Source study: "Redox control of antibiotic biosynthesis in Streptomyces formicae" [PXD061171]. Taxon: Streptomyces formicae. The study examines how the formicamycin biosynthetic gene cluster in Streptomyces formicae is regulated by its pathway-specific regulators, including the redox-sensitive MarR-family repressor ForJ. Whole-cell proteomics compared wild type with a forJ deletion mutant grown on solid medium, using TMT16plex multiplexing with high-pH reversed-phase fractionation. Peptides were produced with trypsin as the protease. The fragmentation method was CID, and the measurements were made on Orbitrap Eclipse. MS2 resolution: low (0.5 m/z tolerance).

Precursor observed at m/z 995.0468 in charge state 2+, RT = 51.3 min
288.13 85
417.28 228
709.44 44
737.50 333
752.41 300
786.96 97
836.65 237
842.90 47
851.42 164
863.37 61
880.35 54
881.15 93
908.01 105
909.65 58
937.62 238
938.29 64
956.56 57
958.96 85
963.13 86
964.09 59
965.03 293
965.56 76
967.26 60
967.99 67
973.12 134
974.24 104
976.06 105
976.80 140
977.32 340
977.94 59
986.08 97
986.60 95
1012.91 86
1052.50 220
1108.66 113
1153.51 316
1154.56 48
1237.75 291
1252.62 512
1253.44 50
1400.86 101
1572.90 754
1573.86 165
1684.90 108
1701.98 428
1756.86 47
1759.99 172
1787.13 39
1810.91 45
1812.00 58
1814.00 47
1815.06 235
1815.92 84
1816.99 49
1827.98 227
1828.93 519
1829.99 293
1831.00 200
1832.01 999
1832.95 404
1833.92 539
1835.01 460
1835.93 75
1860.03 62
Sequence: (+304.21)-K(+304.21)VTGNEYGDEIR
Conf.: firm
Elemental formula: C74[13C]14H143N19[15N]4O28
Explained intensity: 48%
Bonds covered: 9 of 11
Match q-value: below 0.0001
From protein: D-alanyl-D-alanine carboxypeptidase (KY5_2767c, A0A291Q8H2)
Protein positions: 209-220
Taxon: Streptomyces formicae
Measured neutral mass: 1988.079 Da
Peak annotations:
| m/z | ion |
|---|---|
| 288.13 | y2 |
| 417.28 | y3 |
| 709.44 | a1 |
| 737.50 | b1 |
| 752.41 | y6 |
| 786.96 | b9^2 |
| 836.65 | b2 |
| 851.42 | b10^2 |
| 863.37 | y7-18 |
| 908.01 | b11^2 |
| 909.65 | a3 |
| 937.62 | b3 |
| 976.80 | b4-18 |
| 986.08 | precursor-18^2 |
| 1052.50 | y9 |
| 1108.66 | b5 |
| 1153.51 | y10 |
| 1154.56 | y10+i |
| 1237.75 | b6 |
| 1252.62 | y11 |
| 1253.44 | y11+i |
| 1400.86 | b7 |
| 1572.90 | b9 |
| 1573.86 | b9+i |
| 1684.90 | b10-17 |
| 1701.98 | b10 |
| 1787.13 | a11 |
| 1815.06 | b11 |
| 1815.92 | b11+i |